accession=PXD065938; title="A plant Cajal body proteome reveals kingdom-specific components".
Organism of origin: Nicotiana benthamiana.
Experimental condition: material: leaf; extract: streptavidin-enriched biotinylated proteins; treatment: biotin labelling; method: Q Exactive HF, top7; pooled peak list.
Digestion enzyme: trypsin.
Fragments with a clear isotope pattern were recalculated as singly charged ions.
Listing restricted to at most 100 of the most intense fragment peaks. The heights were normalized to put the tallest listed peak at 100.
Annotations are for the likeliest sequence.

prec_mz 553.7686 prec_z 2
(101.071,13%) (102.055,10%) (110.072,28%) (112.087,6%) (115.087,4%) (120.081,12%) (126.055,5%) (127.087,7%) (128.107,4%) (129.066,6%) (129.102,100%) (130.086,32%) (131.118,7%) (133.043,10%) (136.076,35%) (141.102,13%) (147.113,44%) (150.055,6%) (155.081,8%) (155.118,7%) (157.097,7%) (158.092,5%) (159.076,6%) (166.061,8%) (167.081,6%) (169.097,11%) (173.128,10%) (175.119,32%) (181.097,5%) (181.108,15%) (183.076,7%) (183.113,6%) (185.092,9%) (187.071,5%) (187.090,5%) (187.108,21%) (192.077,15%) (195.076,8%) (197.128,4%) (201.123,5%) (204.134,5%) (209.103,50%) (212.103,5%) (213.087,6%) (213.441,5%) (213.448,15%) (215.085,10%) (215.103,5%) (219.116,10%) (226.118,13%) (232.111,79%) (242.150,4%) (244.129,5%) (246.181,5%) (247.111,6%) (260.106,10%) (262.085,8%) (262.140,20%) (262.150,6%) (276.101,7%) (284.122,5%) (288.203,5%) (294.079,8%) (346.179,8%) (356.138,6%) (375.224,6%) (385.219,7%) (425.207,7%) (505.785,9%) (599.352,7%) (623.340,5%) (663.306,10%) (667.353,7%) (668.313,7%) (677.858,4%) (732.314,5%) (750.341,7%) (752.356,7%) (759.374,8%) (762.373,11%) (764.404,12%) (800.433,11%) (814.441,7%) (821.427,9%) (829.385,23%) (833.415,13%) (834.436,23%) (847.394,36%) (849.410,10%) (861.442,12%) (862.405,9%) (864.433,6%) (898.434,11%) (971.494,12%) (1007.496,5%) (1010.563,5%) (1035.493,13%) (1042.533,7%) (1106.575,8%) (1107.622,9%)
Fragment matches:
mz,ion
147.113,y_1
262.140,y_2
375.224,y_3
623.340,y_5
898.434,y_7
1035.493,y_8
209.103,b_2
356.138,b_3
732.314,b_6
129.102,y_1-H2O
130.086,y_1-NH3
244.129,y_2-H2O
834.436,y_7-CH4SO
971.494,y_8-CH4SO
284.122,b_5-H2O++
668.313,b_6-CH4SO
181.108,a_2
101.071,immonium Q
110.072,immonium H
120.081,immonium F
Sequence: AHM[Oxidation]QTFIDK
Confidence: confident
PTMs: oxidation on M3 | Elemental formula: C48H75N13O15S | Precursor mass error: +0.0 ppm | Bonds covered: 7 of 8 | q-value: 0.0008 | Neutral mass: 1105.523 Da | Stretches of unproven order: T5-F6